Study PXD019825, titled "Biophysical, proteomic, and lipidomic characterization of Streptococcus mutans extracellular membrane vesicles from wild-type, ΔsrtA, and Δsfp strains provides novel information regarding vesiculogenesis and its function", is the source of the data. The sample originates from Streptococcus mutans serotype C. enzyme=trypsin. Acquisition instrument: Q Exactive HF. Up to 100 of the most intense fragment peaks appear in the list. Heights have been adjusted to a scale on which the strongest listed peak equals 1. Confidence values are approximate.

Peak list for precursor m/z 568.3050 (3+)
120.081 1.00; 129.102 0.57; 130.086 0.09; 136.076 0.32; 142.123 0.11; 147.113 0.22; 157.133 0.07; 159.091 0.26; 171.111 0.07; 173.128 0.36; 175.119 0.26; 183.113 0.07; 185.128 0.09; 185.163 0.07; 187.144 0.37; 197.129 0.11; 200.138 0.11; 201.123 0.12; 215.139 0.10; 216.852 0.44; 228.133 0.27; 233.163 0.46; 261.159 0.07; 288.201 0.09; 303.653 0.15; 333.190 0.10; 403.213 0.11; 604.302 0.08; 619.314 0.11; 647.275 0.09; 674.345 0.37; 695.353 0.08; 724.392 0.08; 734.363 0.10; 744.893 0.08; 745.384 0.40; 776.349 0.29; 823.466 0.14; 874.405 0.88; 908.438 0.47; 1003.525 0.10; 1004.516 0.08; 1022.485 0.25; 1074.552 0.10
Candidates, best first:
1) ITVTDVAKVGDEAAWK	secure, 99%
Formula: C76H123N19O25
Precursor error: -0.3 ppm
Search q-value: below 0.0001
Labelled peaks:
* 129.10 = y1-H2O
* 130.09 = y1-NH3
* 147.11 = y1
* 159.09 = immonium W
* 187.14 = a2
* 197.13 = b2-H2O
* 215.14 = b2
* 333.19 = y2
* 604.30 = y5
* 695.35 = y13++
* 744.89 = y14++
* 776.35 = y7
* 1003.53 = y9
* 1074.55 = y10